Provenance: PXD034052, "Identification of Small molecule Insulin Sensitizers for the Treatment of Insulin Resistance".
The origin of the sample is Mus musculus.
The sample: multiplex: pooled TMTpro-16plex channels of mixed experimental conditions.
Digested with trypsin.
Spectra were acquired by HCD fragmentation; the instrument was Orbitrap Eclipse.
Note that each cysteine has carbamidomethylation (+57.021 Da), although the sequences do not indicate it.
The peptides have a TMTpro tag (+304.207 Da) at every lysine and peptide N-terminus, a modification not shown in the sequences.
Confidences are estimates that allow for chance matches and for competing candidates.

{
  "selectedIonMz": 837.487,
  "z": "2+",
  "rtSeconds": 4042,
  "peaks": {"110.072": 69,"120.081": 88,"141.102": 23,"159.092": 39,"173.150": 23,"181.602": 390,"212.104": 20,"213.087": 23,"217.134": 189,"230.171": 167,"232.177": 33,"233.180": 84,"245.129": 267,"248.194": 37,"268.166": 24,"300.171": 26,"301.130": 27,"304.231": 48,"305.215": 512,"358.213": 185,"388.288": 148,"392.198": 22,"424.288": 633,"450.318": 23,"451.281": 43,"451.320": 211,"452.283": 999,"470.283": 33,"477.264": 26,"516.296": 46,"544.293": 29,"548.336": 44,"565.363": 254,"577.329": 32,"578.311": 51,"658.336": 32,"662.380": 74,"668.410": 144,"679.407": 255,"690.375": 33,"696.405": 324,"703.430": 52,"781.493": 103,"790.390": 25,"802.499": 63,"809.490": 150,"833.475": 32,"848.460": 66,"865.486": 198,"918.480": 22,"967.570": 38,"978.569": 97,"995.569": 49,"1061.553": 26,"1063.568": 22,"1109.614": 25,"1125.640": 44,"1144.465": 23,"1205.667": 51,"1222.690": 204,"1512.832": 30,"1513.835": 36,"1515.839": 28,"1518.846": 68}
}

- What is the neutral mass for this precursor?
  1672.959 Da = 2 × (m/z − 1.00728).

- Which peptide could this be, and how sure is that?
  FPFLWNNK
Confidence: confident

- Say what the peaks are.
  y1 +K (451.320), y2 +N (565.363), y3 +N (679.407), y4 +W (865.486), y5 +L (978.569), y6 +F (1125.640), y7 +P (1222.690), b1 +F (452.283), b3 +PF (696.405), b4 +L (809.490), b5 +W (995.569), b6 +N (1109.614), y2-NH3 (548.336), y3-NH3 (662.380), y4-NH3 (848.460), a1 (424.288), a3 (668.410), a4 (781.493), a5 (967.570), int(PF-CO) (217.134), int(PF) (245.129), int(LW) (300.171), int(WN) (301.130), int(PFL) (358.213), int(PFLW) (544.293), int(PFLWN) (658.336), F immonium (120.081), W immonium (159.092), intact tag (305.215)